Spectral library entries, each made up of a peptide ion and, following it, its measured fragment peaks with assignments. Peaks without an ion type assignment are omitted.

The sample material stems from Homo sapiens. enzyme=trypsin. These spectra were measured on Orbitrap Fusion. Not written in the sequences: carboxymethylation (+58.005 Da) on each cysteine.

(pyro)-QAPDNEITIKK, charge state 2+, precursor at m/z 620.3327
129.103 239 y1-18
130.087 87 y1-17
147.113 203 y1
155.082 57 a2
183.077 26 b2
185.093 47 internal PD-28
187.145 18 internal IT-28
213.088 191 internal PD
215.140 16 internal IT
242.188 42 internal IK
244.094 33 internal NE
257.199 51 y2-18
275.209 236 y2
280.130 27 b3
327.132 175 internal PDN
388.294 78 y3
395.160 16 b4
423.261 95 y7^2+
456.176 158 internal PDNE
480.775 16 y8^2+
481.208 16 a5
489.343 248 y4
509.203 47 b5
520.297 123 y9-18^2+
520.792 321 y9-17^2+
529.302 999 y9^2+
569.261 67 internal PDNEI
602.428 168 y5
611.331 23 precursor-18^2+
611.829 56 precursor-17^2+
638.247 290 b6
670.310 39 internal PDNEIT
713.463 37 y6-18
731.472 143 y6
751.331 35 b7
828.491 46 y7-17
834.368 49 b8-18
845.515 186 y7
852.376 28 b8
942.530 24 y8-18
943.518 81 y8-17
960.542 190 y8
1057.591 44 y9
Reliability: secure

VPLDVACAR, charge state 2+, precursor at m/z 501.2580
169.135 104 a2
175.120 240 y1
183.150 683 internal PL-28
197.128 105 b2
211.146 130 internal PL
246.157 98 y2
326.173 152 internal PLD
478.211 340 y4
577.281 578 y5
692.306 999 y6
805.391 621 y7
902.450 174 y8
Reliability: secure

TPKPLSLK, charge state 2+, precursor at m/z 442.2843
129.102 999 y1-18
130.086 276 y1-17
147.113 428 y1
171.114 91 a2
199.108 98 b2
260.197 78 y2
391.763 145 y7^2+
539.361 93 y5-18
557.368 676 y5
624.378 93 b6
685.465 109 y6
737.460 72 b7
Reliability: probable

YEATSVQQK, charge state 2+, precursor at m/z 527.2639
129.102 297 y1-18
130.086 119 y1-17
136.076 999 Y immonium
147.113 214 y1
265.119 901 a2
293.114 388 b2
385.224 146 y3-18
386.207 220 y3-17
502.300 151 y4
589.334 215 y5
690.378 191 y6
761.418 828 y7
890.464 173 y8
891.463 194 y8 iso1
Reliability: secure